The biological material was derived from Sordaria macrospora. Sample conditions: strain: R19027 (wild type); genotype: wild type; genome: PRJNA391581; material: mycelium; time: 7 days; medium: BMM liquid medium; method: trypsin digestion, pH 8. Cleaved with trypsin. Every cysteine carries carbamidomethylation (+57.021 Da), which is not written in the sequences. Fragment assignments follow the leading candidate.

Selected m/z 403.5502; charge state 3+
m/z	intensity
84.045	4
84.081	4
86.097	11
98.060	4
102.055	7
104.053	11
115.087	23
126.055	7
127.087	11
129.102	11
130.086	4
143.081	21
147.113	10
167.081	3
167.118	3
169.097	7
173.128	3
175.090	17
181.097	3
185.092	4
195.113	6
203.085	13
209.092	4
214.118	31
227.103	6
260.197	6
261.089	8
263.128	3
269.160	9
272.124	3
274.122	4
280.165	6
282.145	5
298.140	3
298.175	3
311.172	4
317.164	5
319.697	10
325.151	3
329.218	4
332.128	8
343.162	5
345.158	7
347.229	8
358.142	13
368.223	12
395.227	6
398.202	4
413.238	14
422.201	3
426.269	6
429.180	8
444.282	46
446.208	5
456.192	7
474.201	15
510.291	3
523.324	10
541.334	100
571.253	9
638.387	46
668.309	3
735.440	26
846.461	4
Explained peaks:
  147.113 y1 +K
  260.197 y2 +L
  347.229 y3 +S
  444.282 y4 +P
  541.334 y5 +P
  638.387 y6 +P
  319.697 y6++
  735.440 y7 +P
  368.223 y7++
  143.081 b2 +AA
  214.118 b3 +A
  345.158 b4 +M
  474.201 b5 +E
  571.253 b6 +P
  668.309 b7 +P
  129.102 y1-H2O
  130.086 y1-NH3
  329.218 y3-H2O
  426.269 y4-H2O
  523.324 y5-H2O
  456.192 b5-H2O
  115.087 a2
  317.164 a4
  446.208 a5
  167.081 internal PS-H2O
  167.118 internal PP-CO
  175.090 internal AM-CO
  185.092 internal PS
  195.113 internal PP
  203.085 internal AM
  209.092 internal EP-H2O
  227.103 internal EP
  261.089 internal ME
  274.122 internal AAM
  280.165 internal PSL-H2O
  282.145 internal PPS
  298.175 internal PSL
  332.128 internal AME
  358.142 internal MEP
  395.227 internal PPSL
  429.180 internal AMEP
  84.045 E-H2O immonium
  84.081 K-NH3 immonium
  86.097 L/I immonium
  102.055 E immonium
  104.053 M immonium
Proposed peptide: AAAMEPPPPSLK, almost certain, 99%
Chemical formula: C54H89N13O16S | Mass error: +1.4 ppm | Protein match: Vacuolar protein sorting-associated protein 1 (SMACR_04485, A0A8S8ZX08) | Organism: Sordaria macrospora | Order taken from the database: none